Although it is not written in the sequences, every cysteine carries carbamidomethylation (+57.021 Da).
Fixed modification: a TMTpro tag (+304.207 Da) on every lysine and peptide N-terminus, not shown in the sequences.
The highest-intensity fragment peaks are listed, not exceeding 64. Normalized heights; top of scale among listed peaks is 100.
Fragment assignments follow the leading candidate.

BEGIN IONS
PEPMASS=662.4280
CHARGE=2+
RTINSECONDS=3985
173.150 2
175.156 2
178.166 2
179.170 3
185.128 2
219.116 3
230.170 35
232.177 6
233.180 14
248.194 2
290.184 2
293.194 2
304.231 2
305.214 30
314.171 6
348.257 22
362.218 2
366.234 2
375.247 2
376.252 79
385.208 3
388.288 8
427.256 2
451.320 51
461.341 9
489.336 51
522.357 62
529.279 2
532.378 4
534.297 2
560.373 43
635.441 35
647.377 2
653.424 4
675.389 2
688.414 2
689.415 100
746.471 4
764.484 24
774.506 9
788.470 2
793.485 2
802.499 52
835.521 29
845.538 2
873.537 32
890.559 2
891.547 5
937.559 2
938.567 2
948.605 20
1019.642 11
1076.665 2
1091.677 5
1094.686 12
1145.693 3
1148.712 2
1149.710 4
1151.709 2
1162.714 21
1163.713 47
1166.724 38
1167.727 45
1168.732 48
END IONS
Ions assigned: int. LA = 185.128 | intact tag = 305.214 | int. LAE = 314.171 | a1 = 348.257 | b1 = 376.252 | int. AEIA = 385.208 | int. LAEI = 427.256 | y1 = 451.320 | a2 = 461.341 | b2 = 489.336 | y2 = 522.357 | a3 = 532.378 | b3 = 560.373 | y3 = 635.441 | precursor-18(2+) = 653.424 | b4 = 689.415 | y4-18 = 746.471 | y4 = 764.484 | a5 = 774.506 | b5 = 802.499 | y5 = 835.521 | a6 = 845.538 | b6 = 873.537 | y6 = 948.605
Best hit: ALAEIAK, probability 80%; else ALAELAK, probability 20%
Observed mass: 1322.841 Da

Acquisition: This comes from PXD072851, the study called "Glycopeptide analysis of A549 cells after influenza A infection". Recorded for this sample: organism: Homo sapiens; influenza A virus; strain: A549; material: cells; fraction: F14. The protease here was trypsin. MS/MS fragmentation: HCD.